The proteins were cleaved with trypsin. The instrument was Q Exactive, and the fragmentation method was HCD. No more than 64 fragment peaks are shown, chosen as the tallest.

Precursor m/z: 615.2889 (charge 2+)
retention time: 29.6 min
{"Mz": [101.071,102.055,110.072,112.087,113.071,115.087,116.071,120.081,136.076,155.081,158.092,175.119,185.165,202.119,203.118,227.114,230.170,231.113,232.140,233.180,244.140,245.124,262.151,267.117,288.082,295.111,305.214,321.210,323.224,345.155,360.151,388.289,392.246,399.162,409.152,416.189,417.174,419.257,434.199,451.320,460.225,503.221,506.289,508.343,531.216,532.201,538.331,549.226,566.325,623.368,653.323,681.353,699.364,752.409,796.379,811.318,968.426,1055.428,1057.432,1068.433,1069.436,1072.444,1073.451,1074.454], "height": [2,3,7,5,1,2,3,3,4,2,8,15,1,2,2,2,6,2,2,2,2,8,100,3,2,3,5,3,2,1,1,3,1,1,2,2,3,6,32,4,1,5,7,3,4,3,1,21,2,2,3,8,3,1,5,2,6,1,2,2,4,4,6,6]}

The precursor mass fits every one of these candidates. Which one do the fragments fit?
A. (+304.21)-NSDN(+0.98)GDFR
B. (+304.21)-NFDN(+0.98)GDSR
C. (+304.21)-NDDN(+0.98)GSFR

(+304.21)-NFDN(+0.98)GDSR, labeled B. How many b and y ions does each candidate match? 4 for A, 10 for B and 3 for C.

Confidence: 0.99
Peak identities:
262.151 y2
434.199 y4
549.226 y5
175.119 y1
681.353 b3
245.124 y2-17
158.092 y1-17
419.257 b1
968.426 b6
796.379 b4
305.214 intact tag
112.087 imm. R-17
531.216 y5-18
120.081 imm. F
532.201 y5-17
417.174 y4-17
244.140 y2-18
566.325 b2
416.189 y4-18
288.082 internal-DN(+0.98)G
811.318 y7
360.151 y3-17
538.331 a2